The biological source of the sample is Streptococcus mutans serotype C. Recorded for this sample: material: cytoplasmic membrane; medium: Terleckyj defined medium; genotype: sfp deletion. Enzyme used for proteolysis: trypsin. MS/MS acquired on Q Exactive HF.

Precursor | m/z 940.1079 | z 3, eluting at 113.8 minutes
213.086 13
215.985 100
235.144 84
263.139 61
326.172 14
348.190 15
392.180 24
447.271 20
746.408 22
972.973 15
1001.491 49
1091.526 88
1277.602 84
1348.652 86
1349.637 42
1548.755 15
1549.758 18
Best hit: VYEMFM[+15.9949]GPLDASIAWSEEGLEGSRK
Certainty: possible
Close rivals: VYEM[+15.9949]FMGPLDASIAWSEEGLEGSRK, unlikely
Taxon: Streptococcus mutans
Observed mass: 2817.302 Da
Peaks accounted for, taking the likeliest candidate:
ion	m/z
a(2)+	235.144
b(2)+	263.139
int. PLD	326.172
b(3)+	392.180
y(4)+	447.271
y(7)+	746.408
y(18)++	972.973
y(19)++	1001.491
y(10)+	1091.526
y(11)+	1277.602
y(12)+	1348.652
y(14)+	1548.755
y(14)+ iso1	1549.758